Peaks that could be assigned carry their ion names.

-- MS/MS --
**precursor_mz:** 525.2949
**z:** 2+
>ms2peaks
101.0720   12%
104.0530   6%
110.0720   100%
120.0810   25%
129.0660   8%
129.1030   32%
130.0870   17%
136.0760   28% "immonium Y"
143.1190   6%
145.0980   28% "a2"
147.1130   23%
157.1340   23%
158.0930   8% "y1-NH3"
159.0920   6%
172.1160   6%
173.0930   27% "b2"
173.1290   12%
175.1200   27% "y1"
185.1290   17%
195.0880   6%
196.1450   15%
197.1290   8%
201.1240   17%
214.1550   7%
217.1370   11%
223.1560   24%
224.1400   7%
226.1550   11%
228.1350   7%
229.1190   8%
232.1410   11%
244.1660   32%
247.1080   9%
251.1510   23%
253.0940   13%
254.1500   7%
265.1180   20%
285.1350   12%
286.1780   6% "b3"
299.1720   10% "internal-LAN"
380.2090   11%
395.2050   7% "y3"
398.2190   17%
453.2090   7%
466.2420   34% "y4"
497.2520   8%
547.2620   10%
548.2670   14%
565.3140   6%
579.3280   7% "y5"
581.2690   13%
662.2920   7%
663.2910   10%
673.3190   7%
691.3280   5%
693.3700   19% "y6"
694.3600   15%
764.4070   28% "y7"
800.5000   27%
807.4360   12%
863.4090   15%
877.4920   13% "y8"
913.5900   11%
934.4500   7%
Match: TALANLAGYR (confidence 90%)
Formula: C46H76N14O14
Calculated monoisotopic mass: 1048.5665 Da
Error: +8.3 ppm
Explained intensity: 24%
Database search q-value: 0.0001
Protein match: ubiquitinyl hydrolase 1 (NCU02281, Q7S587)
Organism: Neurospora crassa
Measured neutral mass: 1048.575 Da
Residues the ladder does not order: T1-A2, G8-Y9

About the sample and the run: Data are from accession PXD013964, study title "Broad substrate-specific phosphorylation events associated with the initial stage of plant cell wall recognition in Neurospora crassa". Taxonomy: Neurospora crassa. Sample details: strain: FGSC 2489; genotype: wild type; medium: Vogel's salts, pre-grown on 2% sucrose; treatment: D-xylose; dose: 2 mM; time: 2 minute. enzyme=trypsin. The data come from Q Exactive.